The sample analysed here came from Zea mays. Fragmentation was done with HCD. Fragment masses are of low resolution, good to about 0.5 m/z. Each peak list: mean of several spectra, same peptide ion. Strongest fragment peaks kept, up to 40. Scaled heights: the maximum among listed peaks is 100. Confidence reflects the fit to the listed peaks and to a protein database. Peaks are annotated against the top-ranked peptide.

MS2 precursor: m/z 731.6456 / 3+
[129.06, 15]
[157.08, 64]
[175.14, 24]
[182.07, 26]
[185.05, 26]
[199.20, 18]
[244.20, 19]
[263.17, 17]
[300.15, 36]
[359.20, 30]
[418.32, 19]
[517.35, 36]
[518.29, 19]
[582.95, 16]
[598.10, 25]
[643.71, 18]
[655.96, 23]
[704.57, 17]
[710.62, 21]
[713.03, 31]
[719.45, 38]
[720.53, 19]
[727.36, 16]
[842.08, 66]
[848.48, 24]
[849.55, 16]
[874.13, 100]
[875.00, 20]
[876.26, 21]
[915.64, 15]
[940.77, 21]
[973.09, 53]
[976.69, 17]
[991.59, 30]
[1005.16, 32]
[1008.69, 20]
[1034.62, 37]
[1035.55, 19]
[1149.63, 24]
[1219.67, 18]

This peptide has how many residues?
A total of 19 residues.

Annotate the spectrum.
y1 at 175.14, y4 at 418.32, y5 at 517.35, y7 at 719.45, y8 at 848.48, y9 at 1034.62, y10 at 1149.63, y11²⁺ at 643.71, y15²⁺ at 874.13, y15³⁺ at 582.95, y17²⁺ at 1005.16, b2 at 185.05, b3 at 300.15, y1-H2O or a2 at 157.08, y7 13C at 720.53, y8 13C at 849.55, y9 13C at 1035.55

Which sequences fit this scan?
{"ALDM[Oxidation]PDTM[Oxidation]HDWESDVGSVR": "confident, 99%"}

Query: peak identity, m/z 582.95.
The identity of the m/z 582.95 peak is y15³⁺: the last 15 residues (PDTMHDWESDVGSVR), charge 3+.

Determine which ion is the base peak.
m/z 874.13, ion y15²⁺, the last 15 residues (PDTMHDWESDVGSVR), charge 2+.

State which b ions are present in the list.
b2 and b3.